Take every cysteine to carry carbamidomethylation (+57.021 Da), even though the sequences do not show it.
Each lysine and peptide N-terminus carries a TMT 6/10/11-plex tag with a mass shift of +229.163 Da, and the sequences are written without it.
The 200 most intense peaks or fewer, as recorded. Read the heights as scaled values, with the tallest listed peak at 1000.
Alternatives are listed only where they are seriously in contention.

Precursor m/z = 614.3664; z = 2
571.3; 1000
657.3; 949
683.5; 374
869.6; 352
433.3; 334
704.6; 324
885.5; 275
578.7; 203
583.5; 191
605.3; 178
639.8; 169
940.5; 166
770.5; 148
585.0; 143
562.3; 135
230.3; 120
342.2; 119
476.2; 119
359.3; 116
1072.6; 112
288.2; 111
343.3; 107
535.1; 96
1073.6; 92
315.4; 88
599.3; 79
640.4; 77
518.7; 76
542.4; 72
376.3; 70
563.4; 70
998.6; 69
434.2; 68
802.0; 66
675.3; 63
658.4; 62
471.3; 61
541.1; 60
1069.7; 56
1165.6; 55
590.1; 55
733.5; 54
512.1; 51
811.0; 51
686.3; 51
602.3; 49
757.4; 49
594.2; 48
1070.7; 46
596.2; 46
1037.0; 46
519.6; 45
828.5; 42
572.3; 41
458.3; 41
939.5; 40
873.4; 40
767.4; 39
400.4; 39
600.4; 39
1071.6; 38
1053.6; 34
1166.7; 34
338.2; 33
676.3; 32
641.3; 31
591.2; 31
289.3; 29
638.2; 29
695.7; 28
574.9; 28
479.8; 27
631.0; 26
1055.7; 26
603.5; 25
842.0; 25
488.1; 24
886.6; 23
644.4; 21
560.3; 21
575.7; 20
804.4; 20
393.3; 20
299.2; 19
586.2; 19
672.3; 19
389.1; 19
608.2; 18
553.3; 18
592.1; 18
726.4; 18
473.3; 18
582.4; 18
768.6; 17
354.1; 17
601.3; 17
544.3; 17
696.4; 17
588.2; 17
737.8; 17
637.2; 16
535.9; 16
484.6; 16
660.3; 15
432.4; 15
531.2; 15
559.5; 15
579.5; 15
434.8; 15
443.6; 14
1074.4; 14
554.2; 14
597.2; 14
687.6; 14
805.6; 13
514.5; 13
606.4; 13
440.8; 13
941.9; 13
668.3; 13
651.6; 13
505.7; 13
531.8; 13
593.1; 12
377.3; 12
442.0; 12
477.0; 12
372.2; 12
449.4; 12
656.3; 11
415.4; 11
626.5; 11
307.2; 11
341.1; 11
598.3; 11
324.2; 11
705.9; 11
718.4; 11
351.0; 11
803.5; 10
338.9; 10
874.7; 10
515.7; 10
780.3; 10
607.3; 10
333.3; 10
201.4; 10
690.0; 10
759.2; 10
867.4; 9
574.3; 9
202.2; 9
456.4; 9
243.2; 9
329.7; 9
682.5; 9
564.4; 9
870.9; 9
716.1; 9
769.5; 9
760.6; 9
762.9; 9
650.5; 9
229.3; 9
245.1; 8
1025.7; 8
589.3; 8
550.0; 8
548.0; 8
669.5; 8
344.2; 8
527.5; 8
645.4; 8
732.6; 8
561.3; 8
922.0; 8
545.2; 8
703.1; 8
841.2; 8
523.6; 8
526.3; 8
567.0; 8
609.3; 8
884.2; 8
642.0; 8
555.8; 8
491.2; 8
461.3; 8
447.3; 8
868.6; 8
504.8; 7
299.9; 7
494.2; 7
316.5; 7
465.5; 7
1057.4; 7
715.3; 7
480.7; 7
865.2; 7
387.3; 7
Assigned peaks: 315.4 = a_1, 342.2 = y_3-NH3, 343.3 = b_1, 359.3 = y_3, 400.4 = b_2, 458.3 = y_4, 471.3 = b_3, 542.4 = b_4, 571.3 = y_5, 572.3 = y_5 iso1, 605.3 = parent-H2O²⁺, 657.3 = b_5, 658.4 = b_5 iso1, 757.4 = y_7, 770.5 = b_6, 828.5 = y_8, 869.6 = b_7, 885.5 = y_9, 886.6 = y_9 iso1, 1053.6 = b_9
Plausible peptides:
- IGAADLVPSR (confidence 0.99)
PTMs: only the fixed ones
Molecular formula: C51[13C]4H95N14[15N]O16
Matched intensity: 38%
Backbone bonds with an ion: 8 of 9
Taxon: Paratrimastix pyriformis
Observed mass: 1226.718 Da
Residues the ladder does not order: P8-S9

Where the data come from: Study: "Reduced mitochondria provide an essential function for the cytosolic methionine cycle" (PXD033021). Material from Paratrimastix pyriformis was analysed. Conditions of this sample: material: cells; tmt channels: differential centrifugation subcellular fractions (LOPIT). The proteins underwent trypsin digestion. Fragmentation: CID; instrument: Orbitrap Fusion. The fragment scans are low resolution (about ±0.5 m/z).